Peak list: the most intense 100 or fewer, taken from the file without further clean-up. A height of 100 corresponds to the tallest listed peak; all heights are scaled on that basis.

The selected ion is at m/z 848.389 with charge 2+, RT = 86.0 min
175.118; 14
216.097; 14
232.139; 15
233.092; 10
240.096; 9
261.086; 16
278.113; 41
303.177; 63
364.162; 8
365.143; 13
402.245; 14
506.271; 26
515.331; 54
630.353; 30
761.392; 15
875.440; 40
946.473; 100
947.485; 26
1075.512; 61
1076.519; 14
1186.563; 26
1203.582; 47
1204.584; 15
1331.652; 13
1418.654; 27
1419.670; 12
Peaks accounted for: 175.118: y1 | 232.139: y2 | 303.177: y3 | 402.245: y4 | 515.331: y5 | 630.353: y6 | 761.392: y7 | 875.440: y8 | 946.473: y9 | 1075.512: y10 | 1203.582: y11 | 1331.652: y12 | 1418.654: y13 | 278.113: b2 | 365.143: b3 | 1186.563: y11-NH3 | 261.086: b2-NH3 | 216.097: internal SQ | 1076.519: y10 M+1 | 1204.584: y11 M+1
Potential peptides: {"YNSQQEANMDLVAGR": "99%"}
Bonds covered: 13 of 14; Organism: Pseudomonas aeruginosa; Measured neutral mass: 1694.763 Da; Order not shown by the fragments: Y1-N2

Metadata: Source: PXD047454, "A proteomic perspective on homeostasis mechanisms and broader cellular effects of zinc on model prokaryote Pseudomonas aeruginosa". Source species: Pseudomonas aeruginosa PAO1. Proteomic study of how zinc availability affects Pseudomonas aeruginosa, comparing cultures grown in M9 minimal medium with or without 14.2 µM added Zn2+. Strain MPAO1 and a cntM knockout unable to make the zinc-complexing metabolite pseudopaline were used, with biological triplicates analysed by both DDA and DIA. Experimental condition: material: cells; medium: M9 minimal medium; time: 16 h (mid-log phase). Digestion protease: trypsin. Run on Q Exactive.